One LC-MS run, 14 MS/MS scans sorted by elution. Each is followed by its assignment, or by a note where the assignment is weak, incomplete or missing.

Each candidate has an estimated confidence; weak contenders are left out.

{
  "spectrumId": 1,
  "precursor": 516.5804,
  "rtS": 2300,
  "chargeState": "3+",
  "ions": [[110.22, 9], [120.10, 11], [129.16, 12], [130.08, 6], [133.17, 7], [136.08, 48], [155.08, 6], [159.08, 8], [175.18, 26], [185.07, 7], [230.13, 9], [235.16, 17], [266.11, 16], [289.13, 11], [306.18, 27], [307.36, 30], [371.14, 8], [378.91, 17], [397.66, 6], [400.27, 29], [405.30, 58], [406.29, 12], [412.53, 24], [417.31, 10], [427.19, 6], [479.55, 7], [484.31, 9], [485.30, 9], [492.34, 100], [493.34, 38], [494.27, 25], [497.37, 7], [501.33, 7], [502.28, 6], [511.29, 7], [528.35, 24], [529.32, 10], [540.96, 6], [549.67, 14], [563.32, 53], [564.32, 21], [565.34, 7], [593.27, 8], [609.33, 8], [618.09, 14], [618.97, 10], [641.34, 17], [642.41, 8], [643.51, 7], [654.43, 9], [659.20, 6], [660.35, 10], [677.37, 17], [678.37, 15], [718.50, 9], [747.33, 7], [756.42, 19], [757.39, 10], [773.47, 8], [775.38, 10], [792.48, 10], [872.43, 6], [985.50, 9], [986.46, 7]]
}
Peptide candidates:
  YVHQLDNN[Deamidated]ASVMR, favoured
  YVHQLDN[Deamidated]NASVMR, outside chance
Annotated peaks (best match): 110.22 -> immonium H | 136.08 -> immonium Y | 175.18 -> y1 | 235.16 -> a2 | 306.18 -> y2 | 378.91 -> b6++ | 400.27 -> b3 | 405.30 -> y3 | 406.29 -> y3 isotope | 484.31 -> b8-H2O++ | 492.34 -> y4 | 528.35 -> b4 | 529.32 -> b4 isotope | 563.32 -> y5 | 564.32 -> y5 isotope | 641.34 -> b5 | 642.41 -> b5 isotope | 660.35 -> y6-H2O | 756.42 -> b6 | 757.39 -> b6 isotope | 775.38 -> y7-NH3 | 792.48 -> y7 | 985.50 -> b8 | 986.46 -> b8 isotope

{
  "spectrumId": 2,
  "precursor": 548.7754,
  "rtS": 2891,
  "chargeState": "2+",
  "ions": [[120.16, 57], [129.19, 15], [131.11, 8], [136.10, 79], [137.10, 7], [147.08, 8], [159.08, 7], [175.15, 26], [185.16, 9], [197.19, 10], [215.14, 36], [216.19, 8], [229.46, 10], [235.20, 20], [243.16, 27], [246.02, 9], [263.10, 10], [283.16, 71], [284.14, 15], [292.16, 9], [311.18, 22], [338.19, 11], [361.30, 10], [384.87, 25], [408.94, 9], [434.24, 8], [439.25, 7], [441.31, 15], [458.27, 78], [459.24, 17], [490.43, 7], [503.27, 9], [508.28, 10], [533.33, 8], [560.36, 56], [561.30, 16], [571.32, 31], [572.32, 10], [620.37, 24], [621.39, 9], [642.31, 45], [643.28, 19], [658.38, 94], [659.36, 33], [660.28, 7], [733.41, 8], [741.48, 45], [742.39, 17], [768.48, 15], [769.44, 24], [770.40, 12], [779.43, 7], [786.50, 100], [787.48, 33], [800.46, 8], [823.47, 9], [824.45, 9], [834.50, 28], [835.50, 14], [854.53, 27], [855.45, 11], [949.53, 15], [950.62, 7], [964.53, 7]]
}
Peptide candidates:
  FYQSLPGER, secure
Explained intensity: 48%
Annotated peaks: 136.10 -> immonium Y | 175.15 -> y1 | 283.16 -> a2 | 311.18 -> b2 | 361.30 -> y3 | 439.25 -> b3 | 458.27 -> y4 | 459.24 -> y4 isotope | 508.28 -> b4-H2O | 571.32 -> y5 | 572.32 -> y5 isotope | 658.38 -> y6 | 659.36 -> y6 isotope | 769.44 -> y7-NH3 | 770.40 -> y7-NH3 isotope | 786.50 -> y7 | 787.48 -> y7 isotope | 949.53 -> y8 | 950.62 -> y8 isotope

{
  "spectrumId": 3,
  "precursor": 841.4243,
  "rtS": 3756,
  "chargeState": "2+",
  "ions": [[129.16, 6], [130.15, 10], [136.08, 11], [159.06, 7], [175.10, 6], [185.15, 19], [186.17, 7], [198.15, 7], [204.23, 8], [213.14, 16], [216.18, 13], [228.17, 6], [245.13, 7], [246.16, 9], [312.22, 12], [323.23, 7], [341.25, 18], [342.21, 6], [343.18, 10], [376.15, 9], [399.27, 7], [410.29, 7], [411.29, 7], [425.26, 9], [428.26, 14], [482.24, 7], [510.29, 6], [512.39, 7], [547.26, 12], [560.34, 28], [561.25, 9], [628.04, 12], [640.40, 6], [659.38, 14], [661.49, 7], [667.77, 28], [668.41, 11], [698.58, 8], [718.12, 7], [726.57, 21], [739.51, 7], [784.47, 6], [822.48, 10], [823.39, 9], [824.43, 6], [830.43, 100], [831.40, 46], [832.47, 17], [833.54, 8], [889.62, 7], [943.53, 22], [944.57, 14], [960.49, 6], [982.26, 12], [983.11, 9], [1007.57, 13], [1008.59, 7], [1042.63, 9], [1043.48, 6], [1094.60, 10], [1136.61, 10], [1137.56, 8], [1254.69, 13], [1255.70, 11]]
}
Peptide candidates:
  IVQSPDVIPADS[Formyl]EAGR, probable
Explained intensity: 47%
Annotated peaks: 175.10 -> y1 | 185.15 -> a2 | 213.14 -> b2 | 323.23 -> b3-H2O | 341.25 -> b3 | 410.29 -> b4-H2O | 411.29 -> b4-NH3 | 428.26 -> b4 | 547.26 -> y5 | 628.04 -> y12++ | 640.40 -> b6 | 726.57 -> y14-H2O++ | 739.51 -> b7 | 830.43 -> y8 | 831.40 -> y8 isotope | 943.53 -> y9 | 944.57 -> y9 isotope | 1042.63 -> y10 | 1043.48 -> y10 isotope | 1254.69 -> y12 | 1255.70 -> y12 isotope

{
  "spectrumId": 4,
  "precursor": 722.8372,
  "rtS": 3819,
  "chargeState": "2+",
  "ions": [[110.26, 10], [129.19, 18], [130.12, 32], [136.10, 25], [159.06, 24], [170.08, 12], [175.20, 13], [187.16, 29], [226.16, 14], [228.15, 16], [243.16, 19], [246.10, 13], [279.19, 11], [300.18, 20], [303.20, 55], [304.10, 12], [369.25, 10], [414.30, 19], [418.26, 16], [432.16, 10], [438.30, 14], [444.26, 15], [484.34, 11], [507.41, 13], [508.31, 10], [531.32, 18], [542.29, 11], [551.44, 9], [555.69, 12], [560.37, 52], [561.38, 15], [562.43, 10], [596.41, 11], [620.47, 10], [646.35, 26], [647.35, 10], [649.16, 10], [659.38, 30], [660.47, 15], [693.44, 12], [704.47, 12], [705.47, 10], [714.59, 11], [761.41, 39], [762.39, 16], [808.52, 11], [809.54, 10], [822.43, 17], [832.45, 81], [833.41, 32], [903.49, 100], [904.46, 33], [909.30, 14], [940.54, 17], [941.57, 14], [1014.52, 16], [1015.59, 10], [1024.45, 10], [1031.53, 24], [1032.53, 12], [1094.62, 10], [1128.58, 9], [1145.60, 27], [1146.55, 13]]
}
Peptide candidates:
  DALNQAADDLN[Deamidated]QR, probable
  DALNQAADDLNQ[Deamidated]R, outside chance
Explained intensity: 54%
Annotated peaks (best match): 159.06 -> a2 | 175.20 -> y1 | 187.16 -> b2 | 300.18 -> b3 | 303.20 -> y2 | 414.30 -> b4 | 418.26 -> y3 | 531.32 -> y4 | 542.29 -> b5 | 596.41 -> b6-NH3 | 646.35 -> y5 | 647.35 -> y5 isotope | 761.41 -> y6 | 762.39 -> y6 isotope | 832.45 -> y7 | 833.41 -> y7 isotope | 903.49 -> y8 | 904.46 -> y8 isotope | 1014.52 -> y9-NH3 | 1015.59 -> y9-NH3 isotope | 1031.53 -> y9 | 1032.53 -> y9 isotope | 1128.58 -> y10-NH3 | 1145.60 -> y10 | 1146.55 -> y10 isotope

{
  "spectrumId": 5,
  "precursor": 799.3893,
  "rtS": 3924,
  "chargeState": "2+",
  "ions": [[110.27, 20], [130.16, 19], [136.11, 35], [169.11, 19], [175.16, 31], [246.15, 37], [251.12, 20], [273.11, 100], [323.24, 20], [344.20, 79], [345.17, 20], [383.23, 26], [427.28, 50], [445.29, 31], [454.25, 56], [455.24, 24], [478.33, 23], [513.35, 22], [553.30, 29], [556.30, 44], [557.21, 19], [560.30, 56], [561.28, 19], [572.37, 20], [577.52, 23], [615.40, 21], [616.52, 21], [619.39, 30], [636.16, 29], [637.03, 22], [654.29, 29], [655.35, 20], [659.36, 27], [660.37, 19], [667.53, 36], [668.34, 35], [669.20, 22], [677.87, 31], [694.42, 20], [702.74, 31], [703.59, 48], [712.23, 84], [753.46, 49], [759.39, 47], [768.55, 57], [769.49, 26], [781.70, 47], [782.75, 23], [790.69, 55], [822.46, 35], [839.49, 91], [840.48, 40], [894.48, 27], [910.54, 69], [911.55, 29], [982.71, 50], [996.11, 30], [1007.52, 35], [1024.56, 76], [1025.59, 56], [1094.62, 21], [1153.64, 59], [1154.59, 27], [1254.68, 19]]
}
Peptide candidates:
  [Formyl]-FPATENAANTVAHAR, probable
Explained intensity: 56%
Annotated peaks: 110.27 -> immonium H | 175.16 -> y1 | 246.15 -> y2 | 273.11 -> b2 | 344.20 -> b3 | 383.23 -> y3 | 427.28 -> b4-H2O | 445.29 -> b4 | 454.25 -> y4 | 553.30 -> y5 | 556.30 -> b5-H2O | 557.21 -> b5-H2O isotope | 577.52 -> y11++ | 654.29 -> y6 or y13-H2O++ | 712.23 -> y14++ or b14++ | 759.39 -> b7 | 768.55 -> y7 | 769.49 -> y7 isotope | 790.69 -> p-H2O++ | 839.49 -> y8 | 840.48 -> y8 isotope | 910.54 -> y9 | 911.55 -> y9 isotope | 1024.56 -> y10 | 1025.59 -> y10 isotope | 1153.64 -> y11 | 1154.59 -> y11 isotope | 1254.68 -> y12

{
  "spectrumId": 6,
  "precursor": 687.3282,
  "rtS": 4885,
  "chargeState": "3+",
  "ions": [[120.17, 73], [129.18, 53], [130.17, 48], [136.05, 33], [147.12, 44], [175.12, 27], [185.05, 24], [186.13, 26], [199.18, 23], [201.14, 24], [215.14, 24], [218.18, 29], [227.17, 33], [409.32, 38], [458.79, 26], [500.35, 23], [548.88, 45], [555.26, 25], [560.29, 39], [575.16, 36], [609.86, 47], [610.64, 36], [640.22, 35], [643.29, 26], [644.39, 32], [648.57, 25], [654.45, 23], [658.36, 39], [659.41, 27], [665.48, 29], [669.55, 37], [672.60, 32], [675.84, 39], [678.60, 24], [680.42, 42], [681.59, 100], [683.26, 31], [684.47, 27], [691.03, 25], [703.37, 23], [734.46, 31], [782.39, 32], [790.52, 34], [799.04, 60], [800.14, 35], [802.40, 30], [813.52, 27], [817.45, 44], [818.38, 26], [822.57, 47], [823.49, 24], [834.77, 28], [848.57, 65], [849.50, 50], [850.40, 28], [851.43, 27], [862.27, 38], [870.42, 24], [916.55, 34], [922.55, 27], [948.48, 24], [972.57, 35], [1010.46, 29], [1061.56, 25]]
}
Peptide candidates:
  [Formyl]-TTGEHEVSFQVHSEVFAK, uncertain
  TT[Formyl]GEHEVSFQVHSEVFAK, outside chance
  T[Formyl]TGEHEVSFQVHSEVFAK, outside chance
Annotated peaks (best match): 120.17 -> immonium F | 129.18 -> y1-H2O | 147.12 -> y1 | 201.14 -> y2-NH3 | 218.18 -> y2 | 409.32 -> y7++ | 458.79 -> y8++ | 548.88 -> y14+++ | 640.22 -> y11++ | 644.39 -> y17+++ | 680.42 -> y6 | 681.59 -> p-H2O+++ | 683.26 -> b6 | 691.03 -> b12++ | 734.46 -> b13++ | 782.39 -> b7 | 799.04 -> b14++ | 813.52 -> y14-H2O++ | 817.45 -> y7 | 818.38 -> y7 isotope | 822.57 -> y14++ | 848.57 -> b15++ | 916.55 -> y8 | 948.48 -> b17-H2O++

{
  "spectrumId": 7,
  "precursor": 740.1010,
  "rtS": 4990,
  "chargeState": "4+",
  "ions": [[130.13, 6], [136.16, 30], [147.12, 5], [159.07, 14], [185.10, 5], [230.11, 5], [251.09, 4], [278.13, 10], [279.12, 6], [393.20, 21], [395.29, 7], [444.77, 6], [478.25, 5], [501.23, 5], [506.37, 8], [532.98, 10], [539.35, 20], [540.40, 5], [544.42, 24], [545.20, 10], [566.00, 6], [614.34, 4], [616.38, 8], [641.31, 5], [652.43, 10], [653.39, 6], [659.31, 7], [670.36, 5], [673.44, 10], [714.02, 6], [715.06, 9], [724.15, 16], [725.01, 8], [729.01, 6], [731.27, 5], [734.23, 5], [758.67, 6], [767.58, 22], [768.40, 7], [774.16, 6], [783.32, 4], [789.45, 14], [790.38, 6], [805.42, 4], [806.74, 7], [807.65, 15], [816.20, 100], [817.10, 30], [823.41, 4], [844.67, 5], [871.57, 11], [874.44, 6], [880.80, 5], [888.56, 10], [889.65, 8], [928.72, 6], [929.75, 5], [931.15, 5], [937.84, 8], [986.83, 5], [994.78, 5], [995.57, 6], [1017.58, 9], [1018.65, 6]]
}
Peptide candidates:
  YNDIYNWDNEPSTNTLEVHIHNLR, secure
Explained intensity: 60%
Annotated peaks: 136.16 -> immonium Y | 159.07 -> immonium W | 278.13 -> b2 | 393.20 -> b3 | 395.29 -> y6++ | 444.77 -> y7++ | 478.25 -> a4 | 539.35 -> y4 | 540.40 -> y4 isotope | 544.42 -> y14+++ | 616.38 -> y10++ | 641.31 -> a5 | 652.43 -> y5 | 653.39 -> y5 isotope | 673.44 -> y11++ | 715.06 -> y12-H2O++ | 724.15 -> y12++ | 767.58 -> y13++ | 783.32 -> b6 | 789.45 -> y6 | 790.38 -> y6 isotope | 816.20 -> y14++ | 871.57 -> y7-NH3 or y15-H2O++ | 888.56 -> y7 | 1017.58 -> y8 | 1018.65 -> y8 isotope

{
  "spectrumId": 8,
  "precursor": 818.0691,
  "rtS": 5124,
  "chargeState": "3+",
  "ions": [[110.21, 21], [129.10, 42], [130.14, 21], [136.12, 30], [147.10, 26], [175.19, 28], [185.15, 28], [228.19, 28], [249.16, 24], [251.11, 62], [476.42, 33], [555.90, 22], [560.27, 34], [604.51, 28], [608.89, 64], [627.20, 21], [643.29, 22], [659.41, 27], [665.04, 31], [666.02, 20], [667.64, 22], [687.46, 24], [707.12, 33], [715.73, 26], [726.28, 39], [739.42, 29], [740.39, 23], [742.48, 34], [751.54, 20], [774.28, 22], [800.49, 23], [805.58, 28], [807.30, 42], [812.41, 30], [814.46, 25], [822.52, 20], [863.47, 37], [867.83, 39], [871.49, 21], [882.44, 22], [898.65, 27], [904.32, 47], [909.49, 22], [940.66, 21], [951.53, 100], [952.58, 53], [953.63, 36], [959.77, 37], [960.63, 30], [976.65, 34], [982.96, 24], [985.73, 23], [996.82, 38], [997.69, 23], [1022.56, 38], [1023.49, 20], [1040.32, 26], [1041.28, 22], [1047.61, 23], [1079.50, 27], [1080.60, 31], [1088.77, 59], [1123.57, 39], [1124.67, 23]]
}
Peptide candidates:
  FTPS[Formyl]PVHDGLHLTAPDGSSAYVR, uncertain
  FT[Formyl]PSPVHDGLHLTAPDGSSAYVR, outside chance
  [Formyl]-FTPSPVHDGLHLTAPDGSSAYVR, outside chance
Annotated peaks (best match): 110.21 -> immonium H | 136.12 -> immonium Y | 175.19 -> y1 | 249.16 -> b2 | 476.42 -> y9++ | 608.89 -> b11++ | 665.04 -> y19+++ or b12++ | 687.46 -> y13++ | 707.12 -> b13-H2O++ | 715.73 -> b13++ | 739.42 -> y7 | 751.54 -> b14++ | 812.41 -> p-H2O+++ | 898.65 -> y17++ | 909.49 -> b8 | 951.53 -> y9 | 952.58 -> y9 isotope | 996.82 -> y19++ | 1022.56 -> y10 | 1023.49 -> y10 isotope | 1079.50 -> b10 | 1123.57 -> y11 | 1124.67 -> y11 isotope

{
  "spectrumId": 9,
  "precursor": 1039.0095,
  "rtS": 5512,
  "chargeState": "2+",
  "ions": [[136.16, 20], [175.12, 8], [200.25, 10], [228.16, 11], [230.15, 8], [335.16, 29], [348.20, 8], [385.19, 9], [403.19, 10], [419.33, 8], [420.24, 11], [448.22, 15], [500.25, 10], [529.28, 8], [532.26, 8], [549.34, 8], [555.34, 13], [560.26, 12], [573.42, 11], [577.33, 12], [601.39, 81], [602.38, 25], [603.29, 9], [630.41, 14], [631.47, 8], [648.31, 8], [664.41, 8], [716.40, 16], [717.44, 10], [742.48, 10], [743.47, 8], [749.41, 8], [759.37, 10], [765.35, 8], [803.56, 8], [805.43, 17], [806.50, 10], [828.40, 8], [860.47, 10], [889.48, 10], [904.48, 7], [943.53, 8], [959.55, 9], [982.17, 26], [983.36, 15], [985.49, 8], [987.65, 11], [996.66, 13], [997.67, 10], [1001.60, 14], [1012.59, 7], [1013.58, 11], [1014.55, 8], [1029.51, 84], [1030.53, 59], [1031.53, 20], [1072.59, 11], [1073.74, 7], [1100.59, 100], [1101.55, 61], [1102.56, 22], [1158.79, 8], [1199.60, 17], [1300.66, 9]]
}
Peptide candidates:
  GYNIESLTVAPTDDPTLS[Formyl]R, probable
Explained intensity: 55%
Annotated peaks: 136.16 -> immonium Y | 175.12 -> y1 | 335.16 -> b3 | 385.19 -> y3-H2O | 403.19 -> y3 | 420.24 -> a4 | 448.22 -> b4 | 549.34 -> a5 | 560.26 -> b5-NH3 | 577.33 -> b5 | 601.39 -> y5 | 602.38 -> y5 isotope | 664.41 -> b6 | 716.40 -> y6 | 749.41 -> a7 | 759.37 -> b7-H2O | 860.47 -> b8-H2O | 959.55 -> b9-H2O | 1012.59 -> y9-NH3 | 1029.51 -> y9 | 1100.59 -> y10 | 1101.55 -> y10 isotope | 1199.60 -> y11 | 1300.66 -> y12

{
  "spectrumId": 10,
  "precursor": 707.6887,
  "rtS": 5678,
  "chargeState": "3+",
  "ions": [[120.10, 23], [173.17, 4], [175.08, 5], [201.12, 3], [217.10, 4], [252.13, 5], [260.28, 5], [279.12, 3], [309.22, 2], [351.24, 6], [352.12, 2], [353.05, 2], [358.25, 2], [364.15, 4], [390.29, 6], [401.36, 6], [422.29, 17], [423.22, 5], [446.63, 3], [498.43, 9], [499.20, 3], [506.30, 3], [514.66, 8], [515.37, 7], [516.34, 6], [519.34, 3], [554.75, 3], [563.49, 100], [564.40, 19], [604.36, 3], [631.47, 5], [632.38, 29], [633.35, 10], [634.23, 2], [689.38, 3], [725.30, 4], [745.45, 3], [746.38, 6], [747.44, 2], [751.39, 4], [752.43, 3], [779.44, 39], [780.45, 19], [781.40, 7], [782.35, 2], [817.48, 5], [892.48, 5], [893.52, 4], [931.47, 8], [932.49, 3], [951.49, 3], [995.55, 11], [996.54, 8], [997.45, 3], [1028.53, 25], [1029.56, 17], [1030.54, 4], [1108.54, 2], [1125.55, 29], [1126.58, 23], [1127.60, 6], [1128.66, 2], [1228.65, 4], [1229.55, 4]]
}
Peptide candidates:
  HNVAPIFICPPNADDDLLR isolated at M+1, uncertain
  HNVAPIFICPPN[+0.9840]ADDDLLR, uncertain
Annotated peaks (best match): 120.10 -> immonium F | 175.08 -> y1 | 201.12 -> y3++ | 252.13 -> b2 | 260.28 -> b5++ | 351.24 -> b3 | 390.29 -> b7++ | 401.36 -> y3 | 422.29 -> b4 | 423.22 -> b4 isotope | 498.43 -> b9++ | 514.66 -> y9++ | 519.34 -> b5 | 563.49 -> y10++ | 604.36 -> a6 | 631.47 -> y5 | 632.38 -> b6 | 633.35 -> b6 isotope | 746.38 -> y6 | 747.44 -> y6 isotope | 779.44 -> b7 | 780.45 -> b7 isotope | 817.48 -> y7 | 892.48 -> b8 | 893.52 -> b8 isotope | 931.47 -> y8 | 932.49 -> y8 isotope | 995.55 -> b9 | 996.54 -> b9 isotope | 1028.53 -> y9 | 1029.56 -> y9 isotope | 1108.54 -> y10-NH3 | 1125.55 -> y10 | 1126.58 -> y10 isotope | 1228.65 -> y11

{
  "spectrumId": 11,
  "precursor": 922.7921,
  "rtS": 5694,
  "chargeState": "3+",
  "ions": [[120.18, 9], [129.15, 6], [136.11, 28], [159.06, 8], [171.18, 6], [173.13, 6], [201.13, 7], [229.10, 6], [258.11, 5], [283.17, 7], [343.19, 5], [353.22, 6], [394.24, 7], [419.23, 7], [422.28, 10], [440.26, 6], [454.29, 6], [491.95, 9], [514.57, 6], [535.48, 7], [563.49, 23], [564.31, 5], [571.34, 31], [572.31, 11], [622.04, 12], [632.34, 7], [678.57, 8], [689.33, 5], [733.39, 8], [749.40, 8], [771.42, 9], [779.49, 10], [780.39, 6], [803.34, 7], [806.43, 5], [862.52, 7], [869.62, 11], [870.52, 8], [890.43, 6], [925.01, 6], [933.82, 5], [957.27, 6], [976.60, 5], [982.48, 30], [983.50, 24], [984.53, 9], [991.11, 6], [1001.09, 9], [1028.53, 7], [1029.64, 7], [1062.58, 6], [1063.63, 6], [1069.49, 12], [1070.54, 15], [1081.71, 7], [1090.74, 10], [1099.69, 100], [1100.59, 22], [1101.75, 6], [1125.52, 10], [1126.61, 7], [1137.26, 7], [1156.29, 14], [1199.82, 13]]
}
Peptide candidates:
  EALEKAEEAGVDLVEISPN[+0.9840]AEPPVCR, outside chance
  EALEKAEEAGVDLVEISPNAEPPVCR isolated at M+1, outside chance
Annotated peaks (best match): 173.13 -> a2 | 201.13 -> b2 | 571.34 -> y5 or b5 | 622.04 -> b12++ | 678.57 -> b13++ | 771.42 -> y7 or b7 | 925.01 -> y18-H2O++ | 983.50 -> y9 | 984.53 -> y9 isotope | 1028.53 -> b10 | 1070.54 -> y10 | 1099.69 -> a11

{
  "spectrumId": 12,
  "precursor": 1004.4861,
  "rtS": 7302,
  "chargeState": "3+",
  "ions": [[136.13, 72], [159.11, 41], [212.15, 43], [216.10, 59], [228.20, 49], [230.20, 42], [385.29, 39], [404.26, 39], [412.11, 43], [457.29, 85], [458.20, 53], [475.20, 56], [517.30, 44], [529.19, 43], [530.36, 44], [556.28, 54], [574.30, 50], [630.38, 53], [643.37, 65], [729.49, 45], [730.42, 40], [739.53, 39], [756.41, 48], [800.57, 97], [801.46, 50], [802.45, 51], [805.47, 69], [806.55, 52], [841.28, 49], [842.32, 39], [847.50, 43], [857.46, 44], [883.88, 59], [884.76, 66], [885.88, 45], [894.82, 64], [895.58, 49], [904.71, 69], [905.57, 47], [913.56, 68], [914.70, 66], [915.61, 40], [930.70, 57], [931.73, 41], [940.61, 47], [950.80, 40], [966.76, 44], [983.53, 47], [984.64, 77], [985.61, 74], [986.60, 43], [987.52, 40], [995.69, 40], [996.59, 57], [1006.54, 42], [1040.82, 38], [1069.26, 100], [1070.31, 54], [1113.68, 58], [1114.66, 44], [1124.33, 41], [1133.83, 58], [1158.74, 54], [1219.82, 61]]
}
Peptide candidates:
  GMNTAVGDEGGYAPNLGSNAEALAVIAEAVK + a sodium ion in place of a proton (+21.982 Da) (site open), probable
Annotated peaks: 136.13 -> immonium Y | 228.20 -> y2-H2O | 404.26 -> b4 | 475.20 -> b5 | 517.30 -> y5 | 574.30 -> b6 | 630.38 -> y6 | 729.49 -> y7 | 800.57 -> y8 | 801.46 -> y8 isotope | 913.56 -> y9 | 930.70 -> y19++ | 984.64 -> y10 | 1040.82 -> y21++ | 1069.26 -> y22++ | 1133.83 -> y23++ | 1219.82 -> y25++

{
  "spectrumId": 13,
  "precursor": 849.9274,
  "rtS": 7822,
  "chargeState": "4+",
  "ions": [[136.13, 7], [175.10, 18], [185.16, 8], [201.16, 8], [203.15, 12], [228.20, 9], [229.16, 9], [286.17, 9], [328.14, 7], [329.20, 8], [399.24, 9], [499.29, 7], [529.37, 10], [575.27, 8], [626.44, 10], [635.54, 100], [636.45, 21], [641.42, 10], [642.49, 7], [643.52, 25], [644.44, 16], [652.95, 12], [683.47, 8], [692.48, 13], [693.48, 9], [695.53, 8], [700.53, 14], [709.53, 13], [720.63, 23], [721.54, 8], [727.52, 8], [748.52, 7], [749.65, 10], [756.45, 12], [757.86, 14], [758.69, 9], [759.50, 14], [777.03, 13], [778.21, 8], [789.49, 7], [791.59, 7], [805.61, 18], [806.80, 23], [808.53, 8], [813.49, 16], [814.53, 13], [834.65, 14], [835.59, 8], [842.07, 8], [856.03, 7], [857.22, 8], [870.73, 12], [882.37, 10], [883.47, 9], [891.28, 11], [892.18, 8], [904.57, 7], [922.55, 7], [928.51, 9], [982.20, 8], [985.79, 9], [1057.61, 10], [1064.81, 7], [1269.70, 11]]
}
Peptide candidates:
  MAEQSLEAGHYSLVVLDLGLPDEDGLHFLAR isolated at M+1, probable
Explained intensity: 47%
Annotated peaks: 136.13 -> immonium Y | 175.10 -> y1 or a2 | 185.16 -> b2-H2O | 203.15 -> b2 | 228.20 -> y2-H2O | 529.37 -> y9++ or b5-H2O | 635.54 -> y11++ | 643.52 -> y5 | 652.95 -> b12++ | 709.53 -> b13++ | 720.63 -> y13++ | 756.45 -> y6 | 777.03 -> y14++ | 789.49 -> b7 | 808.53 -> b15++ | 813.49 -> y7 | 834.65 -> y15++ | 856.03 -> b16-H2O++ | 891.28 -> y16++ | 922.55 -> b17++ | 928.51 -> y8 | 1057.61 -> y9 | 1269.70 -> y11

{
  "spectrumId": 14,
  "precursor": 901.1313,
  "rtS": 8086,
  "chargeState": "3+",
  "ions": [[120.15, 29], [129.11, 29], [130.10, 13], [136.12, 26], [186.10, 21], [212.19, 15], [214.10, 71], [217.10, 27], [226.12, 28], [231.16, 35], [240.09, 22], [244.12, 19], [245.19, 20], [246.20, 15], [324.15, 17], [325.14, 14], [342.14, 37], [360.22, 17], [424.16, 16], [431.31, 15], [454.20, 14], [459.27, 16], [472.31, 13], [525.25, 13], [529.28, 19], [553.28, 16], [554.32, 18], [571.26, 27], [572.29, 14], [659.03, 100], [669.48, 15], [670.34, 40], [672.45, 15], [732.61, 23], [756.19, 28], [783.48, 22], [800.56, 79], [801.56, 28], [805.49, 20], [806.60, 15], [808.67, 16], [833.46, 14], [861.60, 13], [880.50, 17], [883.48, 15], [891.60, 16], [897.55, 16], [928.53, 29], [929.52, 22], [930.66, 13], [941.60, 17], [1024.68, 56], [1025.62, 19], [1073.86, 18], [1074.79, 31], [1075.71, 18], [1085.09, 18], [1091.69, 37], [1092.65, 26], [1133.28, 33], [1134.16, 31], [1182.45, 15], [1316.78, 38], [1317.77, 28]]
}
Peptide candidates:
  [Formyl]-GQQPNPDFVLNFPQYQGASILLAR, outside chance
Annotated peaks: 120.15 -> immonium F | 136.12 -> immonium Y | 186.10 -> a2 | 214.10 -> b2 | 246.20 -> y2 | 324.15 -> b3-H2O | 342.14 -> b3 | 472.31 -> y4 | 525.25 -> a5 | 553.28 -> b5 | 659.03 -> y12++ | 672.45 -> y6 | 732.61 -> y13++ | 783.48 -> y8-NH3 | 800.56 -> y8 | 801.56 -> y8 isotope | 928.53 -> y9 | 1091.69 -> y10 | 1092.65 -> y10 isotope | 1316.78 -> y12 | 1317.77 -> y12 isotope

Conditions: Digestion of the proteins employed trypsin. Tandem mass spectra were obtained on Orbitrap Fusion by means of HCD fragmentation. Fragment masses are of low resolution, good to about 0.5 m/z.